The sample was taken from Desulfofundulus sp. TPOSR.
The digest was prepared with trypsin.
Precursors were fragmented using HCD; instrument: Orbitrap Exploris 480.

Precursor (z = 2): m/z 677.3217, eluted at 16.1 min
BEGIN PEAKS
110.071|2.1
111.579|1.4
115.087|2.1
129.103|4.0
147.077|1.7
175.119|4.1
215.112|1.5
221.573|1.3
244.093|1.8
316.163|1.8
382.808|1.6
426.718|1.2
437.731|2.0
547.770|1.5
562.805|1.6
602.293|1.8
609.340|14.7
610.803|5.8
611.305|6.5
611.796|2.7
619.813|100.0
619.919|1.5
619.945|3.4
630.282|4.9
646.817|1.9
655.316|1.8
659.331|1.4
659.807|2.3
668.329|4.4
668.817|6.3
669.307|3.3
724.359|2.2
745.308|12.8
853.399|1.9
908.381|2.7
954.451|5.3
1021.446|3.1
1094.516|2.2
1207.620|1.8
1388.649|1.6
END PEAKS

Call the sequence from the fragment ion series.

The precursor, m/z 677.3217 with charge state 2+, has neutral mass 1352.629 Da.

Reading the y ions from the C-terminus, with water plus a proton (19.018) as the start:
y1 175.119: +156.101 = R
y 609.340: +434.221 = an open gap
y 724.359: +115.019 = D
y 853.399: +129.040 = E
y 954.451: +101.052 = T
Delta mass, final y ion to intact peptide (MH+): 399.19 = an open gap

b ions read from the N-terminal end; the starting point is a proton (1.007):
b2 244.093: +243.086 = a gap, perhaps D + Q, or E + N, or G + W
b 630.282: +386.189 = an open gap
b 745.308: +115.026 = D
b 908.381: +163.073 = Y
b 1021.446: +113.065 = L/I
Last b ion to whole peptide (MH+, less water): 314.18 = a gap, perhaps K + W

b 244.093 plus y 954.451 differs from the neutral mass plus two protons by 156.10 = R
b 1021.446 plus y 175.119 differs from the neutral mass plus two protons by 158.08 = a gap, perhaps A + S, or G + T

So far the sequence reads {243.086}RTEDYL{158.08}R, with masses in place of the unread parts. I and L are not distinguished.

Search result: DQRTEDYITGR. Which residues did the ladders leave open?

Gap 243.086 -> DQ (243.086)
Gap 158.08 -> TG (158.069)
Peptide mass: 1352.632 Da (calculated).

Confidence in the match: 90%
Ion assignments:
175.12 → y1
609.34 → y5
724.36 → y6
853.40 → y7
954.45 → y8
619.81 → y10^2+
244.09 → b2
630.28 → b5
745.31 → b6
908.38 → b7
1021.45 → b8
215.11 → y2-17
316.16 → y3-17
610.80 → y10-18^2+
611.31 → y10-17^2+
668.33 → parent-18^2+
668.82 → parent-17^2+